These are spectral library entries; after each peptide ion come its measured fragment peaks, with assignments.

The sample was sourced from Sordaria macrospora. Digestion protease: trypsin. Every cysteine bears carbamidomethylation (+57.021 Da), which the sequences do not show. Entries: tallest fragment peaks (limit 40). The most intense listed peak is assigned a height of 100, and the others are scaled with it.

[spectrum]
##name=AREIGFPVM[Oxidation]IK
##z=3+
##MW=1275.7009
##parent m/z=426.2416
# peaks
picco 120.081: 100 <immonium F>
picco 603.353: 96 <y5>
picco 527.294: 78 <b5>
picco 539.354: 43 <y5-CH4SO>
picco 646.367: 30 <a6>
picco 674.364: 21 <b6>
picco 344.163: 19 <int(PVM[Oxidation])>
picco 506.301: 15 <y4>
picco 407.233: 15 <y3>
picco 323.687: 15
picco 197.128: 12 <int(PV)>
picco 129.102: 12 <y1-H2O>
picco 499.297: 11 <a5>
picco 147.113: 10 <y1>
picco 442.300: 10 <y4-CH4SO>
picco 244.165: 9
picco 357.189: 8 <b3>
picco 169.134: 7 <int(PV-CO)>
picco 417.223: 6
picco 136.076: 6
picco 343.234: 6 <y3-CH4SO>
picco 457.243: 5
picco 459.235: 5
picco 569.291: 5
picco 211.118: 5 <b2-NH3>
picco 280.164: 4
picco 130.086: 4 <y1-NH3>
picco 272.665: 4
picco 177.102: 4
picco 260.197: 4 <y2>
picco 249.160: 4
picco 228.145: 4 <b2>
picco 221.642: 3
picco 567.284: 3
picco 159.091: 3
picco 470.271: 3 <b4>
picco 183.149: 3
picco 203.103: 3
picco 374.215: 2
picco 110.071: 2
Conf.: secure, 99%